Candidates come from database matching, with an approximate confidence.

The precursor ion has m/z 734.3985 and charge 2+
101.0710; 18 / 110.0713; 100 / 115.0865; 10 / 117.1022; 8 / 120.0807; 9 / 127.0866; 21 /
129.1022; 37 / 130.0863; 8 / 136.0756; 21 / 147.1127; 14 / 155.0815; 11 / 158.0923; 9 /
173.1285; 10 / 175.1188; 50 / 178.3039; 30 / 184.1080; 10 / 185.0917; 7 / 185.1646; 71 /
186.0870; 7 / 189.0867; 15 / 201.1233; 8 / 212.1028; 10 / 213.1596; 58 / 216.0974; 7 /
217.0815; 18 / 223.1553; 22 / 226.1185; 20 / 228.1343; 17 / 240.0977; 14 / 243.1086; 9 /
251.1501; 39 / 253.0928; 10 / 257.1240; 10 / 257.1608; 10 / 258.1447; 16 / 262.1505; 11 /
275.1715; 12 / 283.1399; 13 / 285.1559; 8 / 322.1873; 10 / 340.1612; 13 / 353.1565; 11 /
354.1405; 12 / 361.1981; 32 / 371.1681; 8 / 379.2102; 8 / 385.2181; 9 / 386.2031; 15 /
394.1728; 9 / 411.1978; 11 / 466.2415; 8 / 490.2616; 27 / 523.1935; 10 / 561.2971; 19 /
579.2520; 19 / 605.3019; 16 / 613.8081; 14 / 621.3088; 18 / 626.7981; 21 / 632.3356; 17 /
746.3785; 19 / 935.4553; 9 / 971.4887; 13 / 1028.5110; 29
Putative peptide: IVVQGPQNAASQQK (0.99)
PTMs: none | Precursor error: -1.2 ppm | Explained intensity: 39% | Backbone bonds with an ion: 9 of 13 | Protein: Talin-2 (O3P69_000954, A0AAW0UWY4) | Measured neutral mass: 1466.782 Da | Order taken from the database: I1-V2, V3-Q4, P6-Q7, S11-Q12
What each peak is: a(2) at 185.1646, b(2) at 213.1596, y(1)-H2O at 129.1022, y(10) at 1028.5110, y(4) at 490.2616, y(5) at 561.2971, y(7) at 746.3785, immonium Q at 101.0710, y(6) at 632.3356, y(2)-NH3 at 258.1447, y(3)-NH3 at 386.2031, y(1) at 147.1127, internal QGP at 283.1399, internal PQN at 340.1612, y(9) at 971.4887, y(2) at 275.1715, internal QGPQ at 411.1978, y(2)-H2O at 257.1608, internal NAA at 257.1240, y(3)-H2O at 385.2181, y(1)-NH3 at 130.0863, internal VQG at 285.1559

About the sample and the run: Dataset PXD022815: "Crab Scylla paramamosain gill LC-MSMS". Sample species: Scylla paramamosain. Protein digestion was performed with trypsin. Run on Orbitrap Fusion Lumos, fragmented with HCD.